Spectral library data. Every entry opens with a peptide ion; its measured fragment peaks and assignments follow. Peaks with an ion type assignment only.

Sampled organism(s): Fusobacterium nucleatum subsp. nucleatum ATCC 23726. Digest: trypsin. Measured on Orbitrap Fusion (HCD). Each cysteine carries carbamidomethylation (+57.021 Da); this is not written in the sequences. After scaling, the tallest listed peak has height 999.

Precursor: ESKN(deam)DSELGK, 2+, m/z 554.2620
129.102 999 y1-H2O
130.086 165 y1-NH3
147.112 350 y1
186.124 152 y2-H2O
189.088 103 a2
204.135 712 y2
216.134 121 internal SK
317.220 284 y3
437.715 84 y8-NH3^2
442.187 158 b4-H2O
446.232 207 y8^2
489.746 208 y9^2
533.294 189 y5
545.261 710 p-H2O^2
557.215 133 b5-H2O
648.310 142 y6
745.338 93 y7-H2O
763.349 522 y7
773.305 125 b7-H2O
891.434 109 y8
Assignment confidence: 99%

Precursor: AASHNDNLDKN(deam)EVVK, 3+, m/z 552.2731
143.082 356 b2
147.113 999 y1
228.173 89 y2-H2O
246.183 479 y2
339.180 108 a4
344.144 250 internal N(deam)EV
345.252 167 y3
359.212 119 y6^2
367.170 160 b4
416.727 97 y7^2
443.215 389 internal N(deam)EVV
454.170 127 internal SHND
472.240 192 internal LDKN(deam)
474.292 304 y4
475.904 202 y12^3
476.241 205 y12^3 isotope
481.212 153 b5
504.918 244 y13^3
528.595 97 y14^3
528.934 110 y14^3 isotope
589.323 701 y5
596.252 246 b6
644.826 211 y11^2
655.786 184 b12^2
692.276 125 b7-H2O
705.326 108 b13^2
710.291 499 b7
713.348 148 y12^2
717.423 363 y6
756.870 299 y13^2
823.371 277 b8
832.451 377 y7
938.398 419 b9
Assignment confidence: 99%